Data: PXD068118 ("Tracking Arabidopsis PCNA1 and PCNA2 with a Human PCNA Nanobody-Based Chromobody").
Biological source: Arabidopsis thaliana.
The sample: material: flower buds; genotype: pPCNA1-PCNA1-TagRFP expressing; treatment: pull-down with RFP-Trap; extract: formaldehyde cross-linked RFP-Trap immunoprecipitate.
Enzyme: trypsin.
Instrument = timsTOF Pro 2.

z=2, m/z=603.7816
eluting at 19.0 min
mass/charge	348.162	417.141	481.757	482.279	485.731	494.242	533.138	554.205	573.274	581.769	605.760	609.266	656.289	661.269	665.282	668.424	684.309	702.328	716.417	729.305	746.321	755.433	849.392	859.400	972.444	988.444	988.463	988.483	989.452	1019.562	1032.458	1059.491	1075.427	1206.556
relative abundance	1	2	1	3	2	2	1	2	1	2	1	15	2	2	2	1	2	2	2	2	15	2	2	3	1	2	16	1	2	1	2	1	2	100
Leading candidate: FAELHDTSMR - 0.99
PTMs: none
Monoisotopic mass: 1205.5499 Da
Error: -1.0 ppm
Bonds covered: 7 of 9
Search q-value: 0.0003
Stretches of unproven order: T7-M9
Peaks accounted for: 348.162 b3, 485.731 y8-H2O 2+, 494.242 y4, 609.266 y5, 729.305 y6-NH3, 746.321 y6, 859.400 y7, 988.444 y8, 989.452 y8 13C, 1032.458 b9, 1059.491 y9, 1206.556 precursor